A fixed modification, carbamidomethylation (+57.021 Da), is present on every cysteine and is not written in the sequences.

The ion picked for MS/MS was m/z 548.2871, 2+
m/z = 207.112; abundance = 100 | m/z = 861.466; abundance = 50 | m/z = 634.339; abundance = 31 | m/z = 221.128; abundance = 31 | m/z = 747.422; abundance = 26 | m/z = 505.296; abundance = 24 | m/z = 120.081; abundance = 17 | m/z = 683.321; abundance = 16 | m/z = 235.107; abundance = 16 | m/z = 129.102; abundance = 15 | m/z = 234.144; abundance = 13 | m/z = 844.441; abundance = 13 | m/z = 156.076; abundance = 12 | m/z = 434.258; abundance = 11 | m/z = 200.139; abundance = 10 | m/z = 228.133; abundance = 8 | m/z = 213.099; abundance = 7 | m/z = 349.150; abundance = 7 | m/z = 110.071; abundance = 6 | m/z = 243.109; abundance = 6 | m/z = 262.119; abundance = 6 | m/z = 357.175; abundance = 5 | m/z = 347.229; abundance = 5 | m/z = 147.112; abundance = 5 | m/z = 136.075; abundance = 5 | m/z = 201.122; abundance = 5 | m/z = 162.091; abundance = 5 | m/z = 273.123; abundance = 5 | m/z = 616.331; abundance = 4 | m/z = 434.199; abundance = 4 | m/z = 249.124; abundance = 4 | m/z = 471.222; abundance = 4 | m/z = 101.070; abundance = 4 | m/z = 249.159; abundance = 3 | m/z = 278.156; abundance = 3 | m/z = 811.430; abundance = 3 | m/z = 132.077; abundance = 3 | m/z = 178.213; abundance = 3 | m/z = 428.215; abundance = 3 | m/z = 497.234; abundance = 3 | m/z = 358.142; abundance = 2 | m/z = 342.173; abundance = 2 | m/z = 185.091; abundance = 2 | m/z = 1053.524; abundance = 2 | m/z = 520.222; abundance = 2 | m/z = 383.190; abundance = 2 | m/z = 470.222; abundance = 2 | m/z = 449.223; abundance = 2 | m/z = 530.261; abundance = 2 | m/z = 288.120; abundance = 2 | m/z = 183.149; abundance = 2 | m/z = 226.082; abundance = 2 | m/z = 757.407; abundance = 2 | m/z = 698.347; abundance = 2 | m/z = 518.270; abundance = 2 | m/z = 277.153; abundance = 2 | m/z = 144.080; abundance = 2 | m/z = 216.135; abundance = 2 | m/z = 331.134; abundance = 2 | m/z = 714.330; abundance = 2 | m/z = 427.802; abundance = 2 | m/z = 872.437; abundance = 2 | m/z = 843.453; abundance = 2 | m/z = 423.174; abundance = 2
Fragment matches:
  147.112 y1
  234.144 y2
  347.229 y3
  434.258 y4
  505.296 y5
  634.339 y6
  747.422 y7
  861.466 y8
  235.107 b2
  349.150 b3
  129.102 y1-H2O
  216.135 y2-H2O
  616.331 y6-H2O
  843.453 y8-H2O
  844.441 y8-NH3
  207.112 a2
  200.139 int(NL-CO)
  201.122 int(SL)
  228.133 int(NL)
  262.119 int(FN)
  288.120 int(EAS)
  357.175 int(NLE)
  428.215 int(NLEA)
  120.081 immonium F
First choice: SFNLEASLSK (99%)
Modified residues: none; Formula: C48H78N12O17; Mass error: -1.0 ppm; Measured neutral mass: 1094.560 Da

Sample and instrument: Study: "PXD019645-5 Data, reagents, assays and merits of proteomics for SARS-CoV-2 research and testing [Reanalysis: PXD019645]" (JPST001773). The protein sample was treated with trypsin for digestion. Run on Orbitrap Fusion Lumos.